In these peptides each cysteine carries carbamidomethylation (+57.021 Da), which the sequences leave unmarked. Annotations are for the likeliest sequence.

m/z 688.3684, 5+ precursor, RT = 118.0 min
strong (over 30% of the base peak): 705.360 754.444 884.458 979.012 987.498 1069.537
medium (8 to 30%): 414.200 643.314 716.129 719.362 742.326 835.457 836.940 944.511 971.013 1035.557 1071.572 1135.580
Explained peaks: y7 at 705.360, y18²⁺ at 979.012, y19²⁺ +I at 1035.557, y21²⁺ +EA at 1135.580, b6 at 643.314, b9 +LGA at 884.458, b12 +AGG at 1069.537
Leading candidate: SFTGHLLGAAGGVEAIATIEAIRNHFVPMTAGTK, 60%
Measured neutral mass: 3436.806 Da

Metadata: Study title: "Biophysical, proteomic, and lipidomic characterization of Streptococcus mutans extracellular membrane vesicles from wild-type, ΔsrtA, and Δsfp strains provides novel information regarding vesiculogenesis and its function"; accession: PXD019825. Organism(s): Streptococcus mutans serotype C. Sample conditions: material: cytoplasmic membrane; medium: Terleckyj defined medium; genotype: srtA deletion. The peptides come from proteins digested with trypsin. The peptides were measured on Q Exactive HF.